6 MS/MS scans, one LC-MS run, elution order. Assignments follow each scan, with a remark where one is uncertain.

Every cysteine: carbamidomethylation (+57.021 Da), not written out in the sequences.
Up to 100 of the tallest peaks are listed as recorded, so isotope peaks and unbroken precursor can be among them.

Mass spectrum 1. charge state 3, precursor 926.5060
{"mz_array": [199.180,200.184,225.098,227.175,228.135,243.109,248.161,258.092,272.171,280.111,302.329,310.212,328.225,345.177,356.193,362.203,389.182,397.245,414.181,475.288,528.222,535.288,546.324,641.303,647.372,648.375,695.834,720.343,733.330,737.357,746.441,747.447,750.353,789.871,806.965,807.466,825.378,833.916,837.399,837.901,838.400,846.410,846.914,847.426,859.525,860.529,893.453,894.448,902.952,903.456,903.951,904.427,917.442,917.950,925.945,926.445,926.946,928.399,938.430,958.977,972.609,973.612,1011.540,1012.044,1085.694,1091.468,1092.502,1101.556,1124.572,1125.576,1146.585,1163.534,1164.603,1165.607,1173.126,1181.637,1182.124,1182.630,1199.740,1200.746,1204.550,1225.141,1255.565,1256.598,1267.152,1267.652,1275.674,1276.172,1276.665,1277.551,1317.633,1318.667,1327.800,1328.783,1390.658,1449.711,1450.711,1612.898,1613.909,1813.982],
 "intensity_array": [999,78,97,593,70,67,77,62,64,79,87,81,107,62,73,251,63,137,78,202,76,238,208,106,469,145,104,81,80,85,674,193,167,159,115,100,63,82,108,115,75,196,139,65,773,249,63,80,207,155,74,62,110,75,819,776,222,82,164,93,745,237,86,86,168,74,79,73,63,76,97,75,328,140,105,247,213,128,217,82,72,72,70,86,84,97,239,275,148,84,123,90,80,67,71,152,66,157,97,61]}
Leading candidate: IITSPGSVHASNPGMQNLLIVTALNTK at M+1, confident, 99%
Monoisotopic mass: 2775.4953 Da
Explained peaks:
m/z 248.161: y2
m/z 362.203: y3
m/z 475.288: y4
m/z 546.324: y5
m/z 647.372: y6
m/z 746.441: y7
m/z 859.525: y8
m/z 972.609: y9
m/z 1085.694: y10
m/z 1199.740: y11
m/z 1327.800: y12
m/z 1612.898: y15
m/z 806.965: y15^2
m/z 1813.982: y17
m/z 1011.540: y19^2
m/z 1181.637: y23^2
m/z 1225.141: y24^2
m/z 1275.674: y25^2
m/z 227.175: b2
m/z 328.225: b3
m/z 1164.603: b12
m/z 1318.667: b14
m/z 1449.711: b15
m/z 846.410: b17^2
m/z 902.952: b18^2
m/z 345.177: y3-17
m/z 1173.126: y23-17^2
m/z 1267.152: y25-17^2
m/z 310.212: b3-18
m/z 397.245: b4-18
m/z 1146.585: b12-18
m/z 837.399: b17-18^2
m/z 894.448: b18-17^2
m/z 199.180: a2
m/z 228.135: int. NL
m/z 243.109: int. QN
m/z 356.193: int. QNL
m/z 414.181: int. PGMQ
m/z 528.222: int. PGMQN
m/z 641.303: int. PGMQNL
m/z 200.184: a2 M+1
m/z 648.375: y6 M+1
m/z 747.447: y7 M+1
m/z 807.466: y15^2 M+1
m/z 837.901: b17-18^2 M+1
m/z 838.400: b17-18^2 M+2
m/z 846.914: b17^2 M+1
m/z 860.529: y8 M+1
m/z 903.456: b18^2 M+1
m/z 903.951: b18^2 M+2
m/z 973.612: y9 M+1
m/z 1012.044: y19^2 M+1
m/z 1165.607: b12 M+1
m/z 1200.746: y11 M+1
m/z 1267.652: y25-17^2 M+1
m/z 1276.172: y25^2 M+1
m/z 1276.665: y25^2 M+2
m/z 1450.711: b15 M+1
m/z 1613.909: y15 M+1

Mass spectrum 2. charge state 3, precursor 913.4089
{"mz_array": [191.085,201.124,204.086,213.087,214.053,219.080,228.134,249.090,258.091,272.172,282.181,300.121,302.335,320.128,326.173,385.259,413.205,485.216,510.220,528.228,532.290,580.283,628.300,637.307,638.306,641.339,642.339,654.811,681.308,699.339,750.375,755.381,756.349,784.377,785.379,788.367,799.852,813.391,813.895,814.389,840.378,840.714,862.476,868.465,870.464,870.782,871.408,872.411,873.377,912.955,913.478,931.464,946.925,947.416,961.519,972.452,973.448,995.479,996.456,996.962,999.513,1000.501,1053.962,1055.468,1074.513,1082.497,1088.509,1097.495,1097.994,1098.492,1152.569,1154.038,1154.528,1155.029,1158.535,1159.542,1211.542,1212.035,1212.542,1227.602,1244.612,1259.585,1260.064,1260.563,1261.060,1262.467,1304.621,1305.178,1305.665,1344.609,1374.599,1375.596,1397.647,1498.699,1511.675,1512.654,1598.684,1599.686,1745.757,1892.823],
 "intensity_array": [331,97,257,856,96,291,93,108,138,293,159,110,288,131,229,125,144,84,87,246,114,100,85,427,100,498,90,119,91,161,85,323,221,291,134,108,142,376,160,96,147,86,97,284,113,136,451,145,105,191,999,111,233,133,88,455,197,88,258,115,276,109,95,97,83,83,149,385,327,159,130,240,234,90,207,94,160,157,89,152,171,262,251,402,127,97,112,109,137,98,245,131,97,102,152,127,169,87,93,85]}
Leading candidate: MSPDLSDVFFSHDTWTSFGSGFNR at M+1, confident, 99%
Monoisotopic mass: 2736.1915 Da
Explained peaks:
m/z 580.283: y5
m/z 637.307: y6
m/z 784.377: y7
m/z 871.408: y8
m/z 972.452: y9
m/z 1158.535: y10
m/z 1259.585: y11
m/z 1374.599: y12
m/z 1511.675: y13
m/z 756.349: y13^2
m/z 1598.684: y14
m/z 799.852: y14^2
m/z 1745.757: y15
m/z 873.377: y15^2
m/z 1892.823: y16
m/z 946.925: y16^2
m/z 996.456: y17^2
m/z 1053.962: y18^2
m/z 1097.495: y19^2
m/z 1154.038: y20^2
m/z 1211.542: y21^2
m/z 1260.064: y22^2
m/z 840.378: y22^3
m/z 219.080: b2
m/z 191.085: a2
m/z 300.121: int. SPD
m/z 326.173: int. PDL
m/z 413.205: int. SPDL
m/z 528.228: int. PDLSD
m/z 638.306: y6 M+1
m/z 785.379: y7 M+1
m/z 840.714: y22^3 M+1
m/z 872.411: y8 M+1
m/z 973.448: y9 M+1
m/z 996.962: y17^2 M+1
m/z 1097.994: y19^2 M+1
m/z 1098.492: y19^2 M+2
m/z 1159.542: y10 M+1
m/z 1212.035: y21^2 M+1
m/z 1212.542: y21^2 M+2
m/z 1260.563: y22^2 M+1
m/z 1261.060: y22^2 M+2
m/z 1375.596: y12 M+1
m/z 1599.686: y14 M+1

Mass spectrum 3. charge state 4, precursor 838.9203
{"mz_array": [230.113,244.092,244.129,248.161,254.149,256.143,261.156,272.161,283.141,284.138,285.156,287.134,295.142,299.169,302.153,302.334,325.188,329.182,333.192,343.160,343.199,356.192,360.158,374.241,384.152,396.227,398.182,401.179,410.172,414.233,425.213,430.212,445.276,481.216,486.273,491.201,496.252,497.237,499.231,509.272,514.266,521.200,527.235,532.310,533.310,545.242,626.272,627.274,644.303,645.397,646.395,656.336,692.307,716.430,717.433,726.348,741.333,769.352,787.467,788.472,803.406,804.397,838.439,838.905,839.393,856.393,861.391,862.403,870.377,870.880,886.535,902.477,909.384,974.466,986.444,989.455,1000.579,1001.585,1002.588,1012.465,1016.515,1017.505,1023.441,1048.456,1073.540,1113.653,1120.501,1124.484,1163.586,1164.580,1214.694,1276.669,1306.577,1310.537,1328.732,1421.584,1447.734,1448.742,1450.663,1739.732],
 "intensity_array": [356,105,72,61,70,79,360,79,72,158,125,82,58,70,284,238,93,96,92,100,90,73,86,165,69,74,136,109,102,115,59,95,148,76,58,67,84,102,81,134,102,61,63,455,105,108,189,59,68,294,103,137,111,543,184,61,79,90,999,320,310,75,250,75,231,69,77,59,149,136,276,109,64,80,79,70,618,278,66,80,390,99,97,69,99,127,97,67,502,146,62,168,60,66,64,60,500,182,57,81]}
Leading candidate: MAVQDFFFQPHYNNPWNTLNVAAISAINK at M+2, probable, 95%
Monoisotopic mass: 3349.6343 Da
Explained peaks:
m/z 261.156: y2
m/z 374.241: y3
m/z 445.276: y4
m/z 532.310: y5
m/z 645.397: y6
m/z 716.430: y7
m/z 787.467: y8
m/z 886.535: y9
m/z 1000.579: y10
m/z 1113.653: y11
m/z 1214.694: y12
m/z 1328.732: y13
m/z 974.466: y25^3
m/z 302.153: b3
m/z 430.212: b4
m/z 545.242: b5
m/z 692.307: b6
m/z 986.444: b8
m/z 1739.732: b14
m/z 870.377: b14^2
m/z 244.129: y2-17
m/z 284.138: b3-18
m/z 527.235: b5-18
m/z 861.391: b14-18^2
m/z 244.092: int. QD
m/z 254.149: int. AIS-18
m/z 272.161: int. AIS
m/z 285.156: int. NVA
m/z 295.142: int. FF
m/z 299.169: int. AVQ
m/z 329.182: int. NTL
m/z 343.160: int. VQD
m/z 343.199: int. AAIS
m/z 356.192: int. NVAA
m/z 398.182: int. PHY
m/z 410.172: int. DFF
m/z 499.231: int. PWNT
m/z 626.272: int. PHYNN
m/z 533.310: y5 M+1
m/z 627.274: int. PHYNN M+1
m/z 646.395: y6 M+1
m/z 717.433: y7 M+1
m/z 788.472: y8 M+1
m/z 870.880: b14^2 M+1
m/z 1001.585: y10 M+1
m/z 1002.588: y10 M+2

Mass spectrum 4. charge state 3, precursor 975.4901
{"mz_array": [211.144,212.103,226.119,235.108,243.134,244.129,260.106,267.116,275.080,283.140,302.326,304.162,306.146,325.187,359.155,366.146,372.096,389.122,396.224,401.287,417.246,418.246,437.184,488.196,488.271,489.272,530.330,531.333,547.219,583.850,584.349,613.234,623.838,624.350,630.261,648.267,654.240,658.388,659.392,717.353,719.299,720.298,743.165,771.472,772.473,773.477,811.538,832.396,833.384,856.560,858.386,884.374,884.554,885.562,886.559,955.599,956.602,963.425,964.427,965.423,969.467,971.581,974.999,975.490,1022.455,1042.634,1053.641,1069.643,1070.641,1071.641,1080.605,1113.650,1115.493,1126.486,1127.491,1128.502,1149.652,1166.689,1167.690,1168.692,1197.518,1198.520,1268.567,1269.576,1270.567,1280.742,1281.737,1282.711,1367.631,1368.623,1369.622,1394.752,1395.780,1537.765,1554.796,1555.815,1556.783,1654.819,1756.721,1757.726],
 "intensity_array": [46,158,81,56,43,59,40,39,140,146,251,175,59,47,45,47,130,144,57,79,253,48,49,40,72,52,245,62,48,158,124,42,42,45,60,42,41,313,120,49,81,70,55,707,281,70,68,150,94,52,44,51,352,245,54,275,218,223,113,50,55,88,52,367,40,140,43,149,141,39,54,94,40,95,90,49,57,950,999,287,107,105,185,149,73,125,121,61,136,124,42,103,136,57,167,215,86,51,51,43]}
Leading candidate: DKDGMTALMYAAVCNNPNAILQLLER at M+3, likely, 65% or DKDGMTALMYAAVCN(deam)NPNAILQLLER at M+2, unlikely, 30%
Either deamidation, or the instrument picked a heavier isotope.
Explained peaks (first sequence):
m/z 304.162: y2
m/z 417.246: y3
m/z 530.330: y4
m/z 658.388: y5
m/z 771.472: y6
m/z 884.554: y7
m/z 955.599: y8
m/z 1069.643: y9
m/z 1166.689: y10
m/z 583.850: y10^2
m/z 1280.742: y11
m/z 1394.752: y12
m/z 1554.796: y13
m/z 244.129: b2
m/z 359.155: b3
m/z 547.219: b5
m/z 648.267: b6
m/z 719.299: b7
m/z 832.396: b8
m/z 963.425: b9
m/z 1126.486: b10
m/z 1197.518: b11
m/z 1268.567: b12
m/z 1367.631: b13
m/z 1149.652: y10-17
m/z 1537.765: y13-17
m/z 226.119: b2-18
m/z 630.261: b6-18
m/z 212.103: int. NP
m/z 235.108: int. YA
m/z 243.134: int. LE
m/z 260.106: int. VC
m/z 275.080: int. CN
m/z 283.140: int. PNA
m/z 306.146: int. YAA
m/z 366.146: int. MYA
m/z 389.122: int. CNN
m/z 396.224: int. PNAI
m/z 437.184: int. MYAA
m/z 418.246: y3 M+1
m/z 531.333: y4 M+1
m/z 584.349: y10^2 M+1
m/z 659.392: y5 M+1
m/z 720.298: b7 M+1
m/z 772.473: y6 M+1
m/z 773.477: y6 M+2
m/z 885.562: y7 M+1
m/z 886.559: y7 M+2
m/z 956.602: y8 M+1
m/z 964.427: b9 M+1
m/z 965.423: b9 M+2
m/z 1070.641: y9 M+1
m/z 1071.641: y9 M+2
m/z 1127.491: b10 M+1
m/z 1128.502: b10 M+2
m/z 1167.690: y10 M+1
m/z 1168.692: y10 M+2
m/z 1198.520: b11 M+1
m/z 1269.576: b12 M+1
m/z 1281.737: y11 M+1
m/z 1368.623: b13 M+1
m/z 1369.622: b13 M+2

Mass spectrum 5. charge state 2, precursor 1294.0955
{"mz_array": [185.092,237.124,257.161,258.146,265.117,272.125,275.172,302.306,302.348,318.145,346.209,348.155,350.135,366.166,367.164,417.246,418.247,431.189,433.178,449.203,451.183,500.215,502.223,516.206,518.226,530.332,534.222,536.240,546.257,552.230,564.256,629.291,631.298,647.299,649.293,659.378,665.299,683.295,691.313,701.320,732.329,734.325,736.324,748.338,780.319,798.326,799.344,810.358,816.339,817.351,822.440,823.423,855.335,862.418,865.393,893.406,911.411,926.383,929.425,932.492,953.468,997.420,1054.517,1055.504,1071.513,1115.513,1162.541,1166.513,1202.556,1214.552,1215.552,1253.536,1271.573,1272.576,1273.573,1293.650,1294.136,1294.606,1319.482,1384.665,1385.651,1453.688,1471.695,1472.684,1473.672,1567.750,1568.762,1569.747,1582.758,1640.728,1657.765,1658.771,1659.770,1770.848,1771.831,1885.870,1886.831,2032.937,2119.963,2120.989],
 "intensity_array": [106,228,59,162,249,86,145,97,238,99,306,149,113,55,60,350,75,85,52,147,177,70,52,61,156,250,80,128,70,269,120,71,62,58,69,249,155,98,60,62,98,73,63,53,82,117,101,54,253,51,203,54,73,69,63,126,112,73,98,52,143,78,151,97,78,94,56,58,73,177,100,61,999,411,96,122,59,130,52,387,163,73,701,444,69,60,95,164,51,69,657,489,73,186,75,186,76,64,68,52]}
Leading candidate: TYTTSFDIWSLGCTMYELAAQK at M+1, confident, 99%
Monoisotopic mass: 2585.1818 Da
Explained peaks:
m/z 275.172: y2
m/z 346.209: y3
m/z 417.246: y4
m/z 530.332: y5
m/z 659.378: y6
m/z 822.440: y7
m/z 953.468: y8
m/z 1054.517: y9
m/z 1214.552: y10
m/z 1271.573: y11
m/z 1384.665: y12
m/z 1471.695: y13
m/z 1657.765: y14
m/z 1770.848: y15
m/z 1885.870: y16
m/z 2032.937: y17
m/z 2119.963: y18
m/z 265.117: b2
m/z 366.166: b3
m/z 701.320: b6
m/z 816.339: b7
m/z 929.425: b8
m/z 1115.513: b9
m/z 1202.556: b10
m/z 257.161: y2-18
m/z 258.146: y2-17
m/z 1453.688: y13-18
m/z 1640.728: y14-17
m/z 348.155: b3-18
m/z 449.203: b4-18
m/z 536.240: b5-18
m/z 683.295: b6-18
m/z 798.326: b7-18
m/z 911.411: b8-18
m/z 237.124: a2
m/z 350.135: int. SFD
m/z 451.183: int. TSFD
m/z 418.247: y4 M+1
m/z 1215.552: y10 M+1
m/z 1272.576: y11 M+1
m/z 1273.573: y11 M+2
m/z 1658.771: y14 M+1
m/z 1659.770: y14 M+2

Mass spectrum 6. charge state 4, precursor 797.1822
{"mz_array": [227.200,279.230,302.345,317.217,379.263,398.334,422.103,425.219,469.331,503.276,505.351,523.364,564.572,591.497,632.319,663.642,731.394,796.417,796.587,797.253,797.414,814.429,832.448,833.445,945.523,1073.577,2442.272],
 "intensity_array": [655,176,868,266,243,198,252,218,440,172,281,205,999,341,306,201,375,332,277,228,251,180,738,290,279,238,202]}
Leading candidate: GVVTFHIVSETKPSITISNTGAITVEADGIK at M+1, possible, 55%
Explained peaks:
m/z 317.217: y3
m/z 503.276: y5
m/z 632.319: y6
m/z 731.394: y7
m/z 832.448: y8
m/z 945.523: y9
m/z 1073.577: y11
m/z 814.429: y8-18
m/z 833.445: y8 M+1

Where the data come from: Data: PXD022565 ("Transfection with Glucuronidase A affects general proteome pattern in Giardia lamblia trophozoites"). This sample is of Giardia duodenalis assemblage B origin. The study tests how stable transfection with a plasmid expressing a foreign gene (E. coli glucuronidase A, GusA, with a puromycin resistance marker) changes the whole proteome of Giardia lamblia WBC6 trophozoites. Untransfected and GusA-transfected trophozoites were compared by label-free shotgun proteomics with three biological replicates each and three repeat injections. The sample: strain: WBC6; material: trophozoites; genotype: wild type (untransfected); medium: modified TYI-S-33. Protein cleavage by trypsin. MS/MS on Q Exactive HF, fragmentation by HCD.